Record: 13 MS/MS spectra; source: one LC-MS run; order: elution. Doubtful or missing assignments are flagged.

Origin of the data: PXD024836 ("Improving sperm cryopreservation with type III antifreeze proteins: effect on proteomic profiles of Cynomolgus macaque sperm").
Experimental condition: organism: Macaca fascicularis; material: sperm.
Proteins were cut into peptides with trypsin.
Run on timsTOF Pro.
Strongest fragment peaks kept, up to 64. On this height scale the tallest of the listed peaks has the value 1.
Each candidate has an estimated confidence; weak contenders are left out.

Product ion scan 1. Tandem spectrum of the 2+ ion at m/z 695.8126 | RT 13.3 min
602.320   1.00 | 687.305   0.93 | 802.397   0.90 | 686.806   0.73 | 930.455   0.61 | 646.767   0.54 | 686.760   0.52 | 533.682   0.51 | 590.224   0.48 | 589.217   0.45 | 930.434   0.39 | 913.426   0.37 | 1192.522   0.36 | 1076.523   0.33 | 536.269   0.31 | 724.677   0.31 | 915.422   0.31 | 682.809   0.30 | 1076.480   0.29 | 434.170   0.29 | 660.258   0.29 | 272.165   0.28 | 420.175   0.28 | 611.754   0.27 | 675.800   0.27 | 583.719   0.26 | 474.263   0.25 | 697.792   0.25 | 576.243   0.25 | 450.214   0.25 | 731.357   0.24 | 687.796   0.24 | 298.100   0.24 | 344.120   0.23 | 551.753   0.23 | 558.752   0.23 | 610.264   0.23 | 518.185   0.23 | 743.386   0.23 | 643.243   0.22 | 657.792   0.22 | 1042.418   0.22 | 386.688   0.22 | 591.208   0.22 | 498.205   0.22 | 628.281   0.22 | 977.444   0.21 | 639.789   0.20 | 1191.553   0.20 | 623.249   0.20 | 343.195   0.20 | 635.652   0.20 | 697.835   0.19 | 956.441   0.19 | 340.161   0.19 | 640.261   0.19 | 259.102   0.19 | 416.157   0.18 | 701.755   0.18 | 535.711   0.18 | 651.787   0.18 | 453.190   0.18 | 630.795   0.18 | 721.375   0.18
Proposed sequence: AQ(-17.03)DYQAEQDALR
Match probability: 70%
Observed mass: 1389.611 Da
Peak labels:
* 298.10 = b(3)
* 474.26 = y(4)
* 518.19 = int Q(-17.03)DYQ
* 589.22 = b(5)
* 602.32 = y(5)
* 660.26 = b(6)
* 686.81 = parent-H2O²⁺
* 687.31 = parent-H2O²⁺+i
* 731.36 = y(6)
* 802.40 = y(7)
* 913.43 = y(8)-NH3
* 930.46 = y(8)

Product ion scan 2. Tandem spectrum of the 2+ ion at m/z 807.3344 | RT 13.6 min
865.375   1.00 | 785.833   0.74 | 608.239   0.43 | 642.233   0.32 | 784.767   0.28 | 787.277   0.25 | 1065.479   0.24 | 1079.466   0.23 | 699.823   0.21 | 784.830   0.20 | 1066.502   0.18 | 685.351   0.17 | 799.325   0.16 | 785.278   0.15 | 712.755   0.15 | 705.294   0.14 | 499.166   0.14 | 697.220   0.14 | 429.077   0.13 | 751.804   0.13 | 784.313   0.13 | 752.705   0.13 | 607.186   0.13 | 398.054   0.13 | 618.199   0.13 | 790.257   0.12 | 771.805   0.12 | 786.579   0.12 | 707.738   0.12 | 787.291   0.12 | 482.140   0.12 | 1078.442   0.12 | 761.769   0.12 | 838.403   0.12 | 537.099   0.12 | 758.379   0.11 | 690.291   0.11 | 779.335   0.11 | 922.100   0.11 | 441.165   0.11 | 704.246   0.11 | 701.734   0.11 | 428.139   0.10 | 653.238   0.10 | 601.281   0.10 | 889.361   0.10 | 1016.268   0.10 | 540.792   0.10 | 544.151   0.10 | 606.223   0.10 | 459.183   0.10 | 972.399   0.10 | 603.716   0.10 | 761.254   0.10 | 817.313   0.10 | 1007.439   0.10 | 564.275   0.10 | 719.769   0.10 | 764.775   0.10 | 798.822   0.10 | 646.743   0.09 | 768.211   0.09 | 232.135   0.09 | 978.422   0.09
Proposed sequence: none found
Observed mass: 1612.654 Da

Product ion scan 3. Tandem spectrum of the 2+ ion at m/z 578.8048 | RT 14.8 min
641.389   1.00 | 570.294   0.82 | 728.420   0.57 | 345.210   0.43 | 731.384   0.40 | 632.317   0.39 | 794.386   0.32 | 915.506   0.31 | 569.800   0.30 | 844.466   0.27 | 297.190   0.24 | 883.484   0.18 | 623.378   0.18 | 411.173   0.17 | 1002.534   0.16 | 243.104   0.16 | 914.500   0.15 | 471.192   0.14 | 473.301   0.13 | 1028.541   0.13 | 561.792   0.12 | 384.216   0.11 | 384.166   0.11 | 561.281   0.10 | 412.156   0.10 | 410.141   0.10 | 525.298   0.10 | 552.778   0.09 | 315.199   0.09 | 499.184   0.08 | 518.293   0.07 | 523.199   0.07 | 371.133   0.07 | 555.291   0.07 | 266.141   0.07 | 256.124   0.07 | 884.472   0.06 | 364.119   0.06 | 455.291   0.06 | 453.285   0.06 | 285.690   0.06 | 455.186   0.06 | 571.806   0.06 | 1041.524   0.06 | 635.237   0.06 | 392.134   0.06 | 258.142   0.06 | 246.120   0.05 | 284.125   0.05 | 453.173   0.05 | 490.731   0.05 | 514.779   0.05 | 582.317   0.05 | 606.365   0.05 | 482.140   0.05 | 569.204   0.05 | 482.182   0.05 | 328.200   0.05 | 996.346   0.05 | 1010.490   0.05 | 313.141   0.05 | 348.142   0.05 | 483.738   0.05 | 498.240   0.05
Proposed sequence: QNWSPAKPTK
Match probability: 99%
Chemical formula: C52H81N15O15; Theoretical neutral mass: 1155.6037 Da; Precursor error: -7.4 ppm; Intensity explained: 54%; Cleavages seen: 7 of 9; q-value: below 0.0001; Observed mass: 1155.595 Da
Peak labels:
* 243.10 = b(2)
* 256.12 = int SPA
* 297.19 = int PAK
* 345.21 = y(3)
* 384.22 = int SPAK
* 411.17 = b(3)-H2O
* 412.16 = b(3)-NH3
* 455.29 = y(4)-H2O
* 473.30 = y(4)
* 499.18 = b(4)-NH3
* 514.78 = y(9)²⁺
* 569.80 = parent-H2O²⁺
* 570.29 = parent-NH3²⁺
* 623.38 = y(6)-H2O
* 641.39 = y(6)
* 728.42 = y(7)
* 794.39 = b(7)-H2O
* 914.50 = y(8)
* 1010.49 = b(9)
* 1028.54 = y(9)

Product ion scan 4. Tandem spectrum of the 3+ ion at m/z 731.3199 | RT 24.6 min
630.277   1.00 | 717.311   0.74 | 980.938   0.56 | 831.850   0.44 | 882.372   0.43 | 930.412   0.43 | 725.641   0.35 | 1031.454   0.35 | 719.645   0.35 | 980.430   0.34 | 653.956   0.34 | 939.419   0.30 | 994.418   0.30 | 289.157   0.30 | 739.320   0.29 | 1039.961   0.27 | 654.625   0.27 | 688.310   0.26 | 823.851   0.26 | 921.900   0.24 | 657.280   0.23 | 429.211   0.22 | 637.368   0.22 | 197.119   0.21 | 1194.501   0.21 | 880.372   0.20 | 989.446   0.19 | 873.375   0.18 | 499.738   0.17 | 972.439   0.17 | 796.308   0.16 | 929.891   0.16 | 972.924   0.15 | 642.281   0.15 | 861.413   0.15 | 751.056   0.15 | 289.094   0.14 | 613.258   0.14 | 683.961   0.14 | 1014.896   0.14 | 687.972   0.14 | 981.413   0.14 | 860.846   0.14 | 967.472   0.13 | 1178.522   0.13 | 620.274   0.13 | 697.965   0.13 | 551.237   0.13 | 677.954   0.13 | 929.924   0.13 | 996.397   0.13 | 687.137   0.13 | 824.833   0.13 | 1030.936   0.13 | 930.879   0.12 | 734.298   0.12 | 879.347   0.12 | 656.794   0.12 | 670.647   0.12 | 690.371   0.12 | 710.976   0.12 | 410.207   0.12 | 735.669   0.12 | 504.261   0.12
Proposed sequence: no peptide assigned
Observed mass: 2190.938 Da

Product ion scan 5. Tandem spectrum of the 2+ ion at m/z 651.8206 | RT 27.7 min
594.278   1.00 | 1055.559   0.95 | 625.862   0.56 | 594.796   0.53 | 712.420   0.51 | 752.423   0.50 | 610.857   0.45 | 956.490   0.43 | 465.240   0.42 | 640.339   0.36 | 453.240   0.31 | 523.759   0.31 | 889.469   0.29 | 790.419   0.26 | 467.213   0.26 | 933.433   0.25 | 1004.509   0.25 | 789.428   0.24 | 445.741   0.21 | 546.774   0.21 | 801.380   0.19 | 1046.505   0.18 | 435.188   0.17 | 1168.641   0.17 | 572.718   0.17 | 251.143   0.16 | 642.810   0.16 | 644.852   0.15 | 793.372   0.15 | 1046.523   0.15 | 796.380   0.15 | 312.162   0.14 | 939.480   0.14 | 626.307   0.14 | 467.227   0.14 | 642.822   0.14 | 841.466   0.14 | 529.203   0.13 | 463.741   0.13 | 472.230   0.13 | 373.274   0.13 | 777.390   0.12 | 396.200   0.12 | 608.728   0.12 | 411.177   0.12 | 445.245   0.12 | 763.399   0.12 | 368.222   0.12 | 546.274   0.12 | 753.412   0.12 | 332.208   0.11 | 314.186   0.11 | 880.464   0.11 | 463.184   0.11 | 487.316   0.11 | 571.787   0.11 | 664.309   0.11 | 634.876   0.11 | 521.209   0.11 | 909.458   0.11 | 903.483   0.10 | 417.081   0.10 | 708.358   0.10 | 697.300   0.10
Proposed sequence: NPSDHLITSYR
Match probability: 90%
Chemical formula: C56H87N17O19; Theoretical neutral mass: 1301.6364 Da; Precursor error: -7.5 ppm; Intensity explained: 15%; Cleavages seen: 7 of 10; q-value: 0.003; Observed mass: 1301.627 Da
Peak labels:
* 445.25 = y(7)²⁺
* 546.27 = y(9)²⁺
* 594.80 = y(10)²⁺
* 642.82 = parent-H2O²⁺
* 664.31 = b(6)
* 752.42 = y(6)
* 777.39 = b(7)
* 889.47 = y(7)
* 1004.51 = y(8)

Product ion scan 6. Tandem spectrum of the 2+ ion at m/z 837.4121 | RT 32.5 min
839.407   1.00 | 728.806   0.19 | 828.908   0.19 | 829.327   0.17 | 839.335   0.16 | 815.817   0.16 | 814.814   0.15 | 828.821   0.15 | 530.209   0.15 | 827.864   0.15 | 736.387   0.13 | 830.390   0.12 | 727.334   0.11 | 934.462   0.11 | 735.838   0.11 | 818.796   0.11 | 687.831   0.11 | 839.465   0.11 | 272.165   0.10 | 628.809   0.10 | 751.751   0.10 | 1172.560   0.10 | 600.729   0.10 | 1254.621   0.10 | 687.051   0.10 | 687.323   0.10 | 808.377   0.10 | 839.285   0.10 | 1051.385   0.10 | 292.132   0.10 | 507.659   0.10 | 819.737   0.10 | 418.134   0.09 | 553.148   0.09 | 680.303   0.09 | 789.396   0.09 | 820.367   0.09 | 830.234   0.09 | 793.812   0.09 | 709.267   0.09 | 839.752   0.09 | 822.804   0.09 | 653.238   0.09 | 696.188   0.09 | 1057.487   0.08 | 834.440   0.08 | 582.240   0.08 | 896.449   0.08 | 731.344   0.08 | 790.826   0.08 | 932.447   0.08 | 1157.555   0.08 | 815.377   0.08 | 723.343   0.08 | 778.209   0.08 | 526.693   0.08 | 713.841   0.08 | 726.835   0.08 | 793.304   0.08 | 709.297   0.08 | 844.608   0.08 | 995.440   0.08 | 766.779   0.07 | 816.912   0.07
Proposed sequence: PPYPERPPQQPPDR
Match probability: 55%
Observed mass: 1672.810 Da
Peak labels:
* 723.34 = b(6)-NH3
* 828.91 = parent-NH3²⁺
* 934.46 = b(8)

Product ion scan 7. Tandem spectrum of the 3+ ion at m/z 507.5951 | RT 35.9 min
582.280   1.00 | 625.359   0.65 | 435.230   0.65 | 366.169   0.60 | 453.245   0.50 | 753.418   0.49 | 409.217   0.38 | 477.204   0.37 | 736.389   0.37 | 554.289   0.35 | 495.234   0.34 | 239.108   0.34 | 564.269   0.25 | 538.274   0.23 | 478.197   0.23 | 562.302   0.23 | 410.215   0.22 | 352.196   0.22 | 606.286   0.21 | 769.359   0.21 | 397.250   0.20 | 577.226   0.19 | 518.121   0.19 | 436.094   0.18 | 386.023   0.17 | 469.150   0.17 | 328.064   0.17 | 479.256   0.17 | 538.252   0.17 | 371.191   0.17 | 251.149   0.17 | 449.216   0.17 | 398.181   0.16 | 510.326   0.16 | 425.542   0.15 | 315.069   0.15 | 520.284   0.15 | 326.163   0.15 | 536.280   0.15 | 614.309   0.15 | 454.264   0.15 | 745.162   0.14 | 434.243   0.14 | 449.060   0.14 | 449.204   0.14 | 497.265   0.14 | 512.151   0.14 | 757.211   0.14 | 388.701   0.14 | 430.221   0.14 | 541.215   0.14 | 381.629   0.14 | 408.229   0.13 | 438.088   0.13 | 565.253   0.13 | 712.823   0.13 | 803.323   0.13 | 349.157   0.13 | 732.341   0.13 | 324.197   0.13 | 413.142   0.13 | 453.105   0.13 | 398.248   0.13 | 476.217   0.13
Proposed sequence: QQLT(-18.01)EWQDLHLK
Match probability: 30%
Also possible: QQLTE(-18.01)WQDLHLK, 5%
Localization is not certain.
Observed mass: 1519.763 Da
Peak labels under the best match:
* 239.11 = b(2)-H2O
* 352.20 = b(3)-H2O
* 397.25 = y(3)
* 435.23 = b(4)-H2O
* 453.25 = b(4)
* 479.26 = int DLHL
* 554.29 = a(5)
* 564.27 = b(5)-H2O
* 565.25 = b(5)-NH3
* 582.28 = b(5)
* 625.36 = y(5)
* 736.39 = y(6)-NH3
* 753.42 = y(6)

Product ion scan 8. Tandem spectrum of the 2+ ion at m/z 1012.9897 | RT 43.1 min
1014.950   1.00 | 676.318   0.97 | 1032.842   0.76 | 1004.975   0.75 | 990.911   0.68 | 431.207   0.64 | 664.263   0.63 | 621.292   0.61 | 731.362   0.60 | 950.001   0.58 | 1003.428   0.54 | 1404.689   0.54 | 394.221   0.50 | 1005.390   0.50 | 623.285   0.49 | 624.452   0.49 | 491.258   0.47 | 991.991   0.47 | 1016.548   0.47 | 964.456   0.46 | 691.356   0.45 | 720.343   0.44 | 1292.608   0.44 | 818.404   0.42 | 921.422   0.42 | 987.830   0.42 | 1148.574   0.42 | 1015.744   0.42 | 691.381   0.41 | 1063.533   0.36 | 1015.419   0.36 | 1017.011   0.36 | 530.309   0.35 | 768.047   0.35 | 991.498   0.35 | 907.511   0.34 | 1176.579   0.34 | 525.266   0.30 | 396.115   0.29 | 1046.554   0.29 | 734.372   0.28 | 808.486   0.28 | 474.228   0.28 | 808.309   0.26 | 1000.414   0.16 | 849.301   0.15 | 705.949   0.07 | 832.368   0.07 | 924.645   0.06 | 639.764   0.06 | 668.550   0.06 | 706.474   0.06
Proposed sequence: SGSK(+43.01)AFLDTLQNQAEASSK
Match probability: 25%
Also possible: (+43.01)-SGSKAFLDTLQNQAEASSK, 5%
Localization is not certain.
Observed mass: 2023.965 Da
Peak labels under the best match:
* 474.23 = b(5)
* 621.29 = b(6)
* 720.34 = y(7)
* 734.37 = b(7)
* 832.37 = b(8)-NH3
* 1063.53 = b(10)
* 1176.58 = y(11)
* 1404.69 = y(13)

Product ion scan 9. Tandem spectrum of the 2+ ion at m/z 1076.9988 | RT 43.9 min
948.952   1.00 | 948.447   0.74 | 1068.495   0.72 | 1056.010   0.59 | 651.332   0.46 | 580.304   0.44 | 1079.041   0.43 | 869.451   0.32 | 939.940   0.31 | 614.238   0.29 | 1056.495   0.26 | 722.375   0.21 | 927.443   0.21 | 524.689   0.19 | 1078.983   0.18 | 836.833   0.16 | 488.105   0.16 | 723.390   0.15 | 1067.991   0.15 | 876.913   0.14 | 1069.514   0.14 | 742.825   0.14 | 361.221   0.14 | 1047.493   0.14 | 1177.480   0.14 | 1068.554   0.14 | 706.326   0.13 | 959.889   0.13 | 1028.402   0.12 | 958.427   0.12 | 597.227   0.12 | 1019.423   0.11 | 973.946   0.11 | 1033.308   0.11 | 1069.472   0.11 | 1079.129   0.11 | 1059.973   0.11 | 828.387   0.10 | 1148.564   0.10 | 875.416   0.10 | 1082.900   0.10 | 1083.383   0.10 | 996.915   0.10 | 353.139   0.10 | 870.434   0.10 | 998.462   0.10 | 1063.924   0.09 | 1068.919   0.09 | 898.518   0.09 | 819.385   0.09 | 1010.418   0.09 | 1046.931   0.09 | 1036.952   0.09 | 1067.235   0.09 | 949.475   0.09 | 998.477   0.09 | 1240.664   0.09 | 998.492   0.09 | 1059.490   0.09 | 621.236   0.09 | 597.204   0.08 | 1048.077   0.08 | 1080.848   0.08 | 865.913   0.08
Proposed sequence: QEPGSNEEIK(+43.01)EFAAGYNVK
Match probability: 40%
Observed mass: 2151.983 Da
Peak labels:
* 580.30 = y(5)
* 614.24 = int PGSNEE
* 651.33 = y(6)
* 722.38 = y(7)
* 742.83 = b(13)-H2O²⁺
* 819.39 = y(14)-NH3²⁺
* 869.45 = y(8)
* 939.94 = y(17)-NH3²⁺
* 948.45 = y(17)²⁺
* 948.95 = y(17)²⁺+i
* 998.49 = y(9)
* 1067.99 = parent-H2O²⁺
* 1068.50 = parent-NH3²⁺

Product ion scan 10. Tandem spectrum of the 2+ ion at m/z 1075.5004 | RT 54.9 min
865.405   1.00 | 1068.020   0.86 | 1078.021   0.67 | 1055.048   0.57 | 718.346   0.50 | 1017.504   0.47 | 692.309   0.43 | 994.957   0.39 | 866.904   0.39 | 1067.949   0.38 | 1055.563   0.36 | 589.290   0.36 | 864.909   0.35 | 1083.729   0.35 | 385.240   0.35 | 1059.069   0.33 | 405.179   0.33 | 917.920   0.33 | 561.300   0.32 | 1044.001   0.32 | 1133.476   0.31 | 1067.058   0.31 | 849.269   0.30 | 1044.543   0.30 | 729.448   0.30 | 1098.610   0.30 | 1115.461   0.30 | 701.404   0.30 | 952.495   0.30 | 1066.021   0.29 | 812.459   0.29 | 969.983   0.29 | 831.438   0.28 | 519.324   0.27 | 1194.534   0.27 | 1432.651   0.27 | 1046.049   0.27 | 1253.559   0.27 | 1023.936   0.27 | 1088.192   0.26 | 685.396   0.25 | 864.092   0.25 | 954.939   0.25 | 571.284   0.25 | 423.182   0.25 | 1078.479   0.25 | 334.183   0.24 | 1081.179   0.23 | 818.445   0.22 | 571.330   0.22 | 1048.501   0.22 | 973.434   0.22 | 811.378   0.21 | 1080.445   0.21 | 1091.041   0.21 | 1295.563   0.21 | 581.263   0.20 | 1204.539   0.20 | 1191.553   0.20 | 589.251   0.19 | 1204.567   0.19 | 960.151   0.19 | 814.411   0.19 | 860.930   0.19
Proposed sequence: unknown
Observed mass: 2148.986 Da

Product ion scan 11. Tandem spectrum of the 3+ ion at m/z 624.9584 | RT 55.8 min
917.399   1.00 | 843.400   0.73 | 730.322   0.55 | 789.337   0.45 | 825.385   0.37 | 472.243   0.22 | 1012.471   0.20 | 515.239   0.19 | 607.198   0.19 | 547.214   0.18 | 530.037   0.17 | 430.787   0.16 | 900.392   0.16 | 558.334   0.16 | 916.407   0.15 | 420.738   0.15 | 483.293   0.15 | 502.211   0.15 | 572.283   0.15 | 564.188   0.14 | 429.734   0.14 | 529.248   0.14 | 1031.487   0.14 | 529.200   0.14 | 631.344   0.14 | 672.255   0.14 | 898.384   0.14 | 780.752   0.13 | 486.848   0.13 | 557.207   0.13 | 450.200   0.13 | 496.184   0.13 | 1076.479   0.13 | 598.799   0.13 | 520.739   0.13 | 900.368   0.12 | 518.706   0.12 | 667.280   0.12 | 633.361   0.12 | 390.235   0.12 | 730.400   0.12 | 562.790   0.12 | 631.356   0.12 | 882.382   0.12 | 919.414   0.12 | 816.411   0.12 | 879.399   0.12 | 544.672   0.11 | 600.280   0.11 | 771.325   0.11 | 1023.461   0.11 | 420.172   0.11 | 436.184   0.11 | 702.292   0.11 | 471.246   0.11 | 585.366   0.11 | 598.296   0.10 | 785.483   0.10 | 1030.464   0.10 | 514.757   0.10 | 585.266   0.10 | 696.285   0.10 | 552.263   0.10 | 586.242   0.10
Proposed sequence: DKEVEELLQEIQ(-17.03)C(+57.02)EK
Match probability: 75%
Observed mass: 1871.853 Da
Peak labels:
* 436.18 = y(3)
* 450.20 = y(7)-H2O²⁺
* 471.25 = int VEEL
* 472.24 = b(4)
* 529.20 = y(4)-H2O
* 547.21 = y(4)
* 572.28 = y(9)²⁺
* 598.30 = b(10)-H2O²⁺
* 598.80 = b(10)-H2O²⁺+i
* 730.32 = b(6)
* 771.33 = y(6)-H2O
* 789.34 = y(6)
* 825.39 = b(7)-H2O
* 843.40 = b(7)
* 900.37 = y(7)-NH3
* 917.40 = y(7)
* 1012.47 = y(8)-H2O
* 1030.46 = y(8)

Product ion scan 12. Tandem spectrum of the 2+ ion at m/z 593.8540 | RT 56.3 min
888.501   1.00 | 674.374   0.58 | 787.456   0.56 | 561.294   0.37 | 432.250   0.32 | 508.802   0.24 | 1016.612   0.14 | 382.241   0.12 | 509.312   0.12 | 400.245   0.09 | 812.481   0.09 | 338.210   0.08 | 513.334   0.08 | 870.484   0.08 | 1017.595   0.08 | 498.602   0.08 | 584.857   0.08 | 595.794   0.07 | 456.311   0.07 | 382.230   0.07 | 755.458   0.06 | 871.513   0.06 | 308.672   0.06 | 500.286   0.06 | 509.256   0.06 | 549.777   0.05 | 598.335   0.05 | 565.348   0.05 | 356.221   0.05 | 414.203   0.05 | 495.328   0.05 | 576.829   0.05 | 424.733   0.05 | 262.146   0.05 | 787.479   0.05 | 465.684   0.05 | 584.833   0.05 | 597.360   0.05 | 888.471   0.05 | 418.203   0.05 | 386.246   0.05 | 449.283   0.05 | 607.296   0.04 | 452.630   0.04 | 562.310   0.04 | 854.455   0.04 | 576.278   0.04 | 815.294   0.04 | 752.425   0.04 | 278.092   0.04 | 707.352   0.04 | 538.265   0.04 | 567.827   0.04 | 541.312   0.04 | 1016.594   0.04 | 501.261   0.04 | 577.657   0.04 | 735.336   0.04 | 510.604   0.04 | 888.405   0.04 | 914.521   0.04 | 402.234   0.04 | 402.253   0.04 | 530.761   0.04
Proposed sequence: GLKTLLEGISR
Match probability: 99%
Chemical formula: C52H95N15O16; Theoretical neutral mass: 1185.7081 Da; Precursor error: -12.4 ppm; Intensity explained: 64%; Cleavages seen: 9 of 10; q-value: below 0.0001; Observed mass: 1185.693 Da
Peak labels:
* 262.15 = y(2)
* 382.24 = b(4)-H2O
* 400.25 = b(4)
* 432.25 = y(4)
* 456.31 = int LKTL
* 495.33 = b(5)-H2O
* 500.29 = y(9)-NH3²⁺
* 508.80 = y(9)²⁺
* 513.33 = b(5)
* 561.29 = y(5)
* 565.35 = y(10)²⁺
* 584.86 = parent-H2O²⁺
* 674.37 = y(6)
* 755.46 = b(7)
* 787.46 = y(7)
* 812.48 = b(8)
* 870.48 = y(8)-H2O
* 888.50 = y(8)
* 1016.61 = y(9)

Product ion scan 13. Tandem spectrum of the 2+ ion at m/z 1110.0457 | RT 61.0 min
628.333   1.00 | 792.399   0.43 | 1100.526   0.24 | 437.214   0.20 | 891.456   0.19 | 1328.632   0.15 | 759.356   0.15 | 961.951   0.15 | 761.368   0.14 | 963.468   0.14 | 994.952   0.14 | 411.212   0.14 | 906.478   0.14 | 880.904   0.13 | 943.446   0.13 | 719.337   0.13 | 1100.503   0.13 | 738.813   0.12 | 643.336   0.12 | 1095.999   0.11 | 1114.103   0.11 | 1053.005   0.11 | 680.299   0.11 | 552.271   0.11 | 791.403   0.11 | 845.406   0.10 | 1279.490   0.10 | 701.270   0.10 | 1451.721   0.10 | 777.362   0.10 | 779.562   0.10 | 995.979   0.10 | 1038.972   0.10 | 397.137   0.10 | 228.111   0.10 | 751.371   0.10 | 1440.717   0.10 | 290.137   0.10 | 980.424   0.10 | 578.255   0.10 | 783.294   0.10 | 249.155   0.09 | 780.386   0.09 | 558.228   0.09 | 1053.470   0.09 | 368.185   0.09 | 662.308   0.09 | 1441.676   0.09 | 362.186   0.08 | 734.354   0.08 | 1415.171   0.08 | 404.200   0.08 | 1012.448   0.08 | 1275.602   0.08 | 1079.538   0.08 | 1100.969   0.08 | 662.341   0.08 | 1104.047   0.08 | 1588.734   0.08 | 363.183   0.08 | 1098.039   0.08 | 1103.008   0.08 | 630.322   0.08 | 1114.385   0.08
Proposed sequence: DSFDIIKRYMDGM(+15.99)TVGVVR at M+1
Match probability: 20%
Also possible: DSFDIIKRYM(+15.99)DGMTVGVVR at M+1, 10%; IPGLPGAPGMRGPEGAMGLPGMR, 5%
Observed mass: 2218.077 Da (M+1 peak)
Peak labels under the best match:
* 578.26 = b(5)
* 1441.68 = b(12)
* 1588.73 = b(13)